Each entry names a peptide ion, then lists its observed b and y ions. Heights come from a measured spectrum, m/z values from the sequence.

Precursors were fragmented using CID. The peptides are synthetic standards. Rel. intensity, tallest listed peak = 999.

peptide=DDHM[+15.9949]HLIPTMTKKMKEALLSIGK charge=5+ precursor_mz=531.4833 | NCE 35
-----
159.113,5 <y3 2+>
184.564,7 <b3 2+>
204.134,35 <y2>
231.061,18 <b2>
258.081,12 <b4 2+>
259.171,13 <y5 2+>
315.713,16 <y6 2+>
317.218,32 <y3>
320.203,9 <y9 3+>
325.817,5 <b8 3+>
326.611,56 <b5 2+>
351.231,48 <y7 2+>
359.499,9 <b9 3+>
368.120,38 <b3>
383.153,266 <b6 2+>
403.179,23 <b10 3+>
404.250,201 <y4>
406.581,18 <y11 3+>
436.862,13 <b11 3+>
439.695,149 <b7 2+>
449.279,43 <y12 3+>
479.800,72 <y9 2+>
488.221,48 <b8 2+>
515.155,269 <b4>
517.334,405 <y5>
522.259,209 <b13 3+>
526.642,1 <y14 3+>
538.745,37 <b9 2+>
545.320,27 <y10 2+>
560.325,46 <y15 3+>
592.676,999 <y16 3+>
604.265,44 <b10 2+>
608.637,88 <b15 3+>
609.368,87 <y11 2+>
630.370,486 <y17 3+>
630.419,486 <y6>
652.214,140 <b5>
668.065,70 <y18 3+>
673.415,102 <y12 2+>
675.330,114 <b17 3+>
701.456,102 <y7>
713.025,78 <b18 3+>
723.939,56 <y13 2+>
750.720,27 <b19 3+>
765.298,97 <b6>
779.730,25 <b20 3+>
789.460,59 <y14 2+>
808.449,9 <y21 3+>
817.425,24 <b21 3+>
830.498,49 <y8>
836.432,9 <b22 3+>
839.983,54 <y15 2+>
846.792,11 <y22 3+>
848.404,7 <b14 2+>
878.383,61 <b7>
888.510,62 <y16 2+>
912.452,4 <b15 2+>
958.593,5 <y9>
975.435,2 <b8>
1001.594,2 <y18 2+>
1012.492,3 <b17 2+>
1069.034,1 <b18 2+>
1076.483,2 <b9>
1089.634,7 <y10>
1125.576,1 <b19 2+>
1143.641,1 <y20 2+>
1169.092,1 <b20 2+>
1207.523,1 <b10>
1212.170,1 <y21 2+>
1217.729,3 <y11>
1308.571,1 <b11>
-----

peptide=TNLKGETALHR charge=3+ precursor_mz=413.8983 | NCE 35
-----
156.593,26 <y2 2+>
175.119,69 <y1>
213.135,86 <y3 2+>
216.098,185 <b2>
229.142,2 <b4 2+>
248.653,82 <y4 2+>
257.653,3 <b5 2+>
299.177,213 <y5 2+>
312.178,376 <y2>
322.174,19 <b6 2+>
329.182,37 <b3>
363.698,47 <y6 2+>
372.698,51 <b7 2+>
392.209,131 <y7 2+>
408.217,917 <b8 2+>
425.262,457 <y3>
456.257,259 <y8 2+>
464.759,19 <b9 2+>
496.299,153 <y4>
512.799,999 <y9 2+>
533.288,77 <b10 2+>
569.820,154 <y10 2+>
597.347,51 <y5>
643.341,106 <b6>
726.389,39 <y6>
744.389,74 <b7>
783.411,68 <y7>
815.426,118 <b8>
911.506,5 <y8>
928.510,21 <b9>
-----

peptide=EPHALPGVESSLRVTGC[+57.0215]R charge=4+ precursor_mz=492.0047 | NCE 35
-----
168.078,1 <y2 2+>
175.119,8 <y1>
196.589,1 <y3 2+>
218.103,4 <b4 2+>
227.103,26 <b2>
247.113,24 <y4 2+>
250.134,2 <y6 3+>
274.645,18 <b5 2+>
316.840,13 <y8 3+>
323.171,30 <b6 2+>
335.150,9 <y2>
345.850,36 <y9 3+>
351.682,16 <b7 2+>
364.162,23 <b3>
374.698,43 <y6 2+>
388.865,160 <y10 3+>
392.171,209 <y3>
401.216,283 <b8 2+>
421.887,64 <y11 3+>
431.240,157 <y7 2+>
435.199,125 <b4>
440.894,36 <y12 3+>
458.577,41 <b13 3+>
465.738,179 <b9 2+>
473.245,659 <y13 3+>
474.756,266 <y8 2+>
510.940,57 <y14 3+>
518.272,599 <y9 2+>
525.283,21 <b15 3+>
534.619,41 <y15 3+>
544.290,37 <b16 3+>
548.283,92 <b5>
552.770,34 <b11 2+>
580.305,42 <y16 3+>
582.793,999 <y10 2+>
592.287,39 <y5>
597.633,20 <b17 3+>
609.312,25 <b12 2+>
612.656,43 <y17 3+>
645.336,64 <b6>
660.838,97 <y12 2+>
687.362,24 <b13 2+>
702.357,48 <b7>
709.364,52 <y13 2+>
736.896,13 <b14 2+>
748.388,3 <y6>
765.906,4 <y14 2+>
787.420,9 <b15 2+>
801.425,57 <y15 2+>
801.425,57 <b8>
861.472,2 <y7>
869.954,6 <y16 2+>
895.946,2 <b17 2+>
930.468,4 <b9>
-----

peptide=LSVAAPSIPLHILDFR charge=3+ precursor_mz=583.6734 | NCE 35
-----
175.119,8 <y1>
201.123,21 <b2>
219.111,4 <y3 2+>
300.192,20 <b3>
322.187,112 <y2>
371.229,45 <b4>
400.724,12 <y6 2+>
437.214,23 <y3>
442.266,102 <b5>
505.793,50 <y8 2+>
539.319,22 <b6>
543.819,20 <b11 2+>
550.298,21 <y4>
562.335,24 <y9 2+>
600.361,5 <b12 2+>
605.851,16 <y10 2+>
626.351,3 <b7>
654.377,999 <y11 2+>
656.903,12 <b13 2+>
663.382,17 <y5>
689.896,299 <y12 2+>
714.417,87 <b14 2+>
725.414,372 <y13 2+>
739.435,13 <b8>
774.948,265 <y14 2+>
787.951,6 <b15 2+>
800.441,10 <y6>
818.464,87 <y15 2+>
836.488,6 <b9>
913.525,2 <y7>
949.572,1 <b10>
1010.578,16 <y8>
1307.747,1 <y11>
-----

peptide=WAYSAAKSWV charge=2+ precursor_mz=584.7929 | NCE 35
-----
258.124,326 <b2>
304.166,66 <y2>
331.187,44 <y6 2+>
391.198,50 <y3>
421.187,246 <b3>
433.214,32 <b8 2+>
456.235,196 <y8 2+>
508.219,170 <b4>
519.293,143 <y4>
526.253,999 <b9 2+>
579.256,23 <b5>
590.330,57 <y5>
650.293,101 <b6>
661.367,224 <y6>
748.399,496 <y7>
778.388,88 <b7>
865.420,149 <b8>
911.462,824 <y8>
982.499,80 <y9>
1051.500,207 <b9>
-----

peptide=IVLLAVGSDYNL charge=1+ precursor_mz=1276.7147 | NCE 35
-----
409.208,10 <y3>
439.328,21 <b4>
510.365,173 <b5>
524.235,13 <y4>
609.433,481 <b6>
611.267,22 <y5>
666.455,180 <b7>
668.289,136 <y6>
753.487,130 <b8>
767.357,511 <y7>
838.394,334 <y8>
868.514,557 <b9>
951.478,233 <y9>
1031.577,999 <b10>
1064.562,279 <y10>
1145.620,992 <b11>
1163.631,33 <y11>
-----

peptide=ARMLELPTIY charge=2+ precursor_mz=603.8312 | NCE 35
-----
182.081,47 <y1>
228.146,13 <b2>
295.165,71 <y2>
301.160,1 <b5 2+>
357.702,5 <b6 2+>
359.186,17 <b3>
396.213,5 <y3>
406.228,20 <b7 2+>
456.752,123 <b8 2+>
472.270,90 <b4>
493.266,603 <y4>
513.294,999 <b9 2+>
568.313,1 <y9 2+>
601.313,1 <b5>
714.397,717 <b6>
735.392,19 <y6>
811.449,11 <b7>
848.476,2 <y7>
912.497,212 <b8>
979.517,13 <y8>
1025.581,276 <b9>
-----

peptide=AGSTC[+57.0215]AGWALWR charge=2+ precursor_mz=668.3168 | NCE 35
-----
216.098,6 <b3>
317.146,23 <b4>
361.198,572 <y2>
430.232,4 <y7 2+>
474.282,489 <y3>
477.176,69 <b5>
510.248,81 <y8 2+>
545.319,877 <y4>
548.213,128 <b6>
560.771,207 <y9 2+>
604.287,178 <y10 2+>
605.235,73 <b7>
632.798,53 <y11 2+>
731.399,341 <y5>
788.420,999 <y6>
791.314,203 <b8>
859.457,649 <y7>
862.351,149 <b9>
975.435,283 <b10>
1019.488,408 <y8>
1120.536,50 <y9>
1161.515,189 <b11>
1207.568,10 <y10>
-----